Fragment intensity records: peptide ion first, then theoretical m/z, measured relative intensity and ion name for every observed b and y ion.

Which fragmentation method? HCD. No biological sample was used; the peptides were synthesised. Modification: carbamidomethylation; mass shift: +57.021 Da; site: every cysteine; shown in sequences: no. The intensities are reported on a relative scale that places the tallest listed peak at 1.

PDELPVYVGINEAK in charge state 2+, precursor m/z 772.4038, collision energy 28
mz:147.113 int:0.034 "y1" / mz:213.087 int:0.165 "b2" / mz:218.150 int:0.027 "y2" / mz:342.130 int:0.555 "b3" / mz:455.214 int:0.417 "b4" / mz:461.235 int:0.047 "y4" / mz:545.301 int:0.053 "y10²⁺" / mz:552.266 int:0.043 "b5" /
mz:601.843 int:0.029 "y11²⁺" / mz:631.341 int:0.136 "y6" / mz:651.335 int:0.024 "b6" / mz:730.409 int:0.092 "y7" / mz:814.398 int:0.025 "b7" / mz:893.473 int:0.144 "y8" / mz:913.467 int:0.040 "b8" / mz:992.541 int:0.051 "y9" /
mz:1089.594 int:1.000 "y10" / mz:1202.678 int:0.042 "y11" / mz:1331.721 int:0.028 "y12" / mz:1446.747 int:0.037 "y13"

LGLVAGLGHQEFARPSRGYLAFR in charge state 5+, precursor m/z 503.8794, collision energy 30
mz:171.113 int:0.248 "b2" / mz:175.119 int:0.056 "y1" / mz:284.197 int:0.073 "b3" / mz:322.187 int:0.012 "y2" / mz:480.933 int:0.042 "y12³⁺" / mz:523.948 int:0.031 "y13³⁺" / mz:533.793 int:0.037 "y9²⁺" / mz:566.634 int:0.080 "y14³⁺" /
mz:612.320 int:0.179 "y15³⁺" / mz:631.327 int:0.495 "y16³⁺" / mz:669.022 int:0.125 "y17³⁺" / mz:688.029 int:0.688 "y18³⁺" / mz:711.708 int:1.000 "y19³⁺" / mz:720.897 int:0.028 "y12²⁺" / mz:744.731 int:0.278 "y20³⁺" / mz:785.418 int:0.025 "y13²⁺"

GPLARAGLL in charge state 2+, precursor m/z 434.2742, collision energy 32
mz:132.102 int:0.179 "y1" / mz:155.081 int:0.420 "b2" / mz:245.186 int:0.027 "y2" / mz:268.166 int:0.044 "b3" / mz:283.674 int:0.012 "b6²⁺" / mz:312.185 int:0.012 "b7²⁺" / mz:368.727 int:0.009 "b8²⁺" / mz:405.763 int:0.086 "y8²⁺" /
mz:495.304 int:0.058 "b5" / mz:529.346 int:0.126 "y5" / mz:566.341 int:0.044 "b6" / mz:600.383 int:0.880 "y6" / mz:623.362 int:0.186 "b7" / mz:713.467 int:1.000 "y7" / mz:736.446 int:0.207 "b8" / mz:810.520 int:0.010 "y8"

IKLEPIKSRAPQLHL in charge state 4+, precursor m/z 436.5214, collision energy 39
mz:132.102 int:0.128 "y1" / mz:242.186 int:0.177 "b2" / mz:242.660 int:0.006 "b4²⁺" / mz:269.161 int:1.000 "y2" / mz:291.186 int:0.018 "b5²⁺" / mz:304.182 int:0.009 "y5²⁺" / mz:355.270 int:0.048 "b3" / mz:382.245 int:0.092 "y3" /
mz:417.751 int:0.006 "y7²⁺" / mz:420.591 int:0.087 "y11³⁺" / mz:461.267 int:0.089 "y8²⁺" / mz:484.313 int:0.042 "b4" / mz:510.303 int:0.010 "y4" / mz:525.314 int:0.239 "y9²⁺" / mz:581.366 int:0.035 "b5" / mz:581.856 int:0.097 "y10²⁺" /
mz:607.356 int:0.091 "y5" / mz:617.388 int:0.007 "b11²⁺" / mz:630.383 int:0.237 "y11²⁺" / mz:678.393 int:0.031 "y6" / mz:681.417 int:0.044 "b12²⁺" / mz:694.904 int:0.032 "y12²⁺" / mz:751.446 int:0.017 "y13²⁺" / mz:834.494 int:0.016 "y7" /
mz:921.526 int:0.094 "y8" / mz:1049.621 int:0.115 "y9" / mz:1162.705 int:0.041 "y10" / mz:1259.758 int:0.039 "y11"

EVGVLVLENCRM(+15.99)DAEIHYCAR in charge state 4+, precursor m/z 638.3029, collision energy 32
mz:175.119 int:0.240 "y1" / mz:229.118 int:0.201 "b2" / mz:246.156 int:0.018 "y2" / mz:286.140 int:0.174 "b3" / mz:353.658 int:0.422 "y5²⁺" / mz:385.208 int:0.074 "b4" / mz:406.187 int:0.159 "y3" / mz:410.200 int:0.312 "y6²⁺" /
mz:474.721 int:0.055 "y7²⁺" / mz:510.240 int:0.265 "y8²⁺" / mz:569.250 int:0.580 "y4" / mz:571.241 int:0.125 "y13³⁺" / mz:614.256 int:0.243 "y14³⁺" / mz:635.335 int:0.042 "b11²⁺" / mz:651.950 int:1.000 "y15³⁺" / mz:661.320 int:0.051 "b17³⁺" /
mz:684.973 int:0.785 "y16³⁺" / mz:706.309 int:0.488 "y5" / mz:722.668 int:0.884 "y17³⁺" / mz:755.691 int:0.042 "y18³⁺" / mz:774.698 int:0.191 "y19³⁺" / mz:819.393 int:0.228 "y6" / mz:856.359 int:0.228 "y13²⁺" / mz:920.880 int:0.422 "y14²⁺" /
mz:948.436 int:0.052 "y7" / mz:977.422 int:0.809 "y15²⁺" / mz:1019.473 int:0.090 "y8" / mz:1026.956 int:0.268 "y16²⁺" / mz:1083.498 int:0.127 "y17²⁺"

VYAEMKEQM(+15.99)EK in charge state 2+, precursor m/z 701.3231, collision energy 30
mz:147.113 int:0.131 "y1" / mz:263.139 int:0.747 "b2" / mz:276.155 int:0.040 "y2" / mz:334.176 int:0.335 "b3" / mz:423.191 int:0.110 "y3" / mz:463.219 int:0.192 "b4" / mz:470.217 int:0.147 "y7²⁺" / mz:534.739 int:0.099 "y8²⁺" /
mz:551.249 int:0.124 "y4" / mz:570.257 int:1.000 "y9²⁺" / mz:594.259 int:0.032 "b5" / mz:651.789 int:0.900 "y10²⁺" / mz:680.292 int:0.273 "y5" / mz:808.387 int:0.359 "y6" / mz:851.397 int:0.087 "b7" / mz:939.427 int:0.468 "y7" /
mz:1068.470 int:0.300 "y8" / mz:1139.507 int:0.731 "y9" / mz:1302.570 int:0.032 "y10"